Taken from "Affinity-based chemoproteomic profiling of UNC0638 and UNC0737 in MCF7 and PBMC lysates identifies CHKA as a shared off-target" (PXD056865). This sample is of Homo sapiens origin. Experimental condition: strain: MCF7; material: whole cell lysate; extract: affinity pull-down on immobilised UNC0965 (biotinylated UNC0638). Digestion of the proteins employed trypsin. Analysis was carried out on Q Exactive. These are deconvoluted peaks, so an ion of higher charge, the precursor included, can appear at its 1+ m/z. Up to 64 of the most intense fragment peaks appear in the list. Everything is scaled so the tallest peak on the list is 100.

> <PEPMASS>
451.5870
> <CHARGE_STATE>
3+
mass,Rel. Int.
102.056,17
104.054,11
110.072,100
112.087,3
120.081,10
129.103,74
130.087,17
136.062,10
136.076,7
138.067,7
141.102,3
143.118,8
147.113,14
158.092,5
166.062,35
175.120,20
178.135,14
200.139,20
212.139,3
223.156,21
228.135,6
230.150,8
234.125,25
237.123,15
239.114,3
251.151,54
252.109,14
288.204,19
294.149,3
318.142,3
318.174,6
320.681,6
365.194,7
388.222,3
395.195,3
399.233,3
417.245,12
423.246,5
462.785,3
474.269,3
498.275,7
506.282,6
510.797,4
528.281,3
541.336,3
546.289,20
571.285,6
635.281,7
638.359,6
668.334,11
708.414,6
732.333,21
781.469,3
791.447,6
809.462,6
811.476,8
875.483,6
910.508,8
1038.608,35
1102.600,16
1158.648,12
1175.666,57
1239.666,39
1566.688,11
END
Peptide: LHNINRPLTM(ox)K (0.99)
Modifications: oxidation on M10; Formula: C58H101N19O16S; Calculated mass: 1351.7394 Da; Error: -0.2 ppm; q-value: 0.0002; Protein: Trans-acting T-cell-specific transcription factor GATA-3 (GATA3, P23771); Taxon: Homo sapiens; Residues whose order the peaks leave open: N5-L8
Ions assigned: 104.054 = imm M, 110.072 = imm H, 112.087 = imm R-NH3, 129.103 = y1-H2O, 130.087 = y1-NH3, 147.113 = y1, 223.156 = a2, 230.150 = y2-CH4SO, 251.151 = b2, 294.149 = y2, 365.194 = b3, 395.195 = y3, 498.275 = int. NINR, 541.336 = y5-CH4SO, 811.476 = y7-CH4SO, 875.483 = y7, 1038.608 = y9-CH4SO, 1102.600 = y9, 1175.666 = y10-CH4SO, 1239.666 = y10